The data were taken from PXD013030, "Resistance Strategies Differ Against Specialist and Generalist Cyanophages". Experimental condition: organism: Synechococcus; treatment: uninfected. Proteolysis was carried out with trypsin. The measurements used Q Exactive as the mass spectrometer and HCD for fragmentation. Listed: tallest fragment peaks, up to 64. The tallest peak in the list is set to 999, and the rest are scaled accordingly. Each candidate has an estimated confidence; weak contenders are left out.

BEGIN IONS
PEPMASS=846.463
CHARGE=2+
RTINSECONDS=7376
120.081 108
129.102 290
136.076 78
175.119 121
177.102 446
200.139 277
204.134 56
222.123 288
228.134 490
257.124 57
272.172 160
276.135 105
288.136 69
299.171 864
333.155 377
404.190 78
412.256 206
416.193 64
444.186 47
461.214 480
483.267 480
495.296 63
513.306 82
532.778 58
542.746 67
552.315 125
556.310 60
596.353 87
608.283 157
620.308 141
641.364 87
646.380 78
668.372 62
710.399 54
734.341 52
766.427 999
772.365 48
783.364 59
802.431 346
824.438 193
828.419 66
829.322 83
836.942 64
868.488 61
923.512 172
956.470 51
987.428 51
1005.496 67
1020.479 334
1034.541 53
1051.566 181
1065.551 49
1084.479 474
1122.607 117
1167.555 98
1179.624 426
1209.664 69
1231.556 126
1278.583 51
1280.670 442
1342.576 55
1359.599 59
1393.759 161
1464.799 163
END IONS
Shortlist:
1. (+57.02)-VAALTGAQVNNLPNPR | fair, 65%
2. something else | speculative, 35%
Peak assignments:
175.119 → y1
272.172 → y2
483.267 → y4
596.353 → y5
710.399 → y6
824.438 → y7
923.512 → y8
1051.566 → y9
1122.607 → y10
1179.624 → y11
1280.670 → y12
1393.759 → y13
1464.799 → y14
228.134 → b2
299.171 → b3
412.256 → b4
513.306 → b5
641.364 → b7
868.488 → b9
1209.664 → b12
1034.541 → y9-NH3
495.296 → b5-H2O
552.315 → b6-H2O
129.102 → a1
200.139 → a2
257.124 → int. GAQ